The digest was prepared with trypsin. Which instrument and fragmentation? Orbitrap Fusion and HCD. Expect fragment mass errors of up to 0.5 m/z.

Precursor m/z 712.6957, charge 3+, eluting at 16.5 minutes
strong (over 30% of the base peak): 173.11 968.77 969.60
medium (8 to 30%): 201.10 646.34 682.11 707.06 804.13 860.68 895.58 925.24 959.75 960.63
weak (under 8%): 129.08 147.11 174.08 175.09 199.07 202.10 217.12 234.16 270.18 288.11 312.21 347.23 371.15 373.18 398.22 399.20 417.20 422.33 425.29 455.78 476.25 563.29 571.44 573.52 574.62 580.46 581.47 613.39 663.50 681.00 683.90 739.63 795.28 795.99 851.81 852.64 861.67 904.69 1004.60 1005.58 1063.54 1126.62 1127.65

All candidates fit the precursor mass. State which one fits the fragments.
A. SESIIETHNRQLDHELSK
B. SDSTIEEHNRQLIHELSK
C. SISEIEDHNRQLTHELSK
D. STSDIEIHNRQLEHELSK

Option C, SISEIEDHNRQLTHELSK.

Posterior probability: 0.99
Peak annotations:
968.77  y16(2+)
173.11  a2
860.68  y14(2+)
646.34  b11-18(2+) or y16(3+)
959.75  y16-18(2+)
925.24  y15(2+)
804.13  y13(2+)
682.11  y11(2+)
201.10  b2
707.06  prec-18(3+)
895.58  b15(2+)
739.63  y12(2+)
129.08  y1-18
683.90  y17(3+)
288.11  b3
399.20  b4-18
417.20  b4
147.11  y1
217.12  y2-17
476.25  y4
347.23  y3
234.16  y2
270.18  b3-18